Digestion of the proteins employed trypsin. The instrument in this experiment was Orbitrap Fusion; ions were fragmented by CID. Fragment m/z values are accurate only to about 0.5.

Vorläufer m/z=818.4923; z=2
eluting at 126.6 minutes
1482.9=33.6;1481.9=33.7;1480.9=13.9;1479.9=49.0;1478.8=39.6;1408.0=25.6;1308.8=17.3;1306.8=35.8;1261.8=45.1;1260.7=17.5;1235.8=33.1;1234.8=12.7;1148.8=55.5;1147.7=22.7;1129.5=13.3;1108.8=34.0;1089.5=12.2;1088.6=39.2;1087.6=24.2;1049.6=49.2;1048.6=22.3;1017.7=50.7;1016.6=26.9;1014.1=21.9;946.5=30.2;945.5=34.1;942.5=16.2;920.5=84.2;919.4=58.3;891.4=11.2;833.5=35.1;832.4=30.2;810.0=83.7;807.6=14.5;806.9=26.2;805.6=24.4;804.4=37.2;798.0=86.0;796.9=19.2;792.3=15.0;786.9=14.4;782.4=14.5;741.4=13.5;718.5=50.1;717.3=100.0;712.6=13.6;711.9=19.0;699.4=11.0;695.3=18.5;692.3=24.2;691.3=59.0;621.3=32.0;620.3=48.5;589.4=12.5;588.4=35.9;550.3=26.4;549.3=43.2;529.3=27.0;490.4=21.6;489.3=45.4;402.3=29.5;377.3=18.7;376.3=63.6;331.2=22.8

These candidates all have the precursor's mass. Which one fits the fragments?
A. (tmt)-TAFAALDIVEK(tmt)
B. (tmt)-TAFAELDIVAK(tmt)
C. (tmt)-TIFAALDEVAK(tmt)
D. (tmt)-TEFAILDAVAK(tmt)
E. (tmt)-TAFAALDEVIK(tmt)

Chosen: E ((tmt)-TAFAALDEVIK(tmt)). In terms of matched b and y ions, the counts are 15 for A, 9 for B, 3 for C, 4 for D and 19 for E.

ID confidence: 99%
Peak identities: y1 376.3 | y2 489.3 | y3 588.4 | y4 717.3 | y5 832.4 | y6 945.5 | y7 1016.6 | y8 1087.6 | y9 1234.8 | b1 331.2 | b2 402.3 | b3 549.3 | b4 620.3 | b5 691.3 | b6 804.4 | b7 919.4 | b8 1048.6 | b9 1147.7 | b10 1260.7 | y4-H2O 699.4 | b9-H2O 1129.5 | y1 iso1 377.3 | y3 iso1 589.4 | b5 iso1 692.3 | y4 iso1 718.5 | b6 iso1 805.6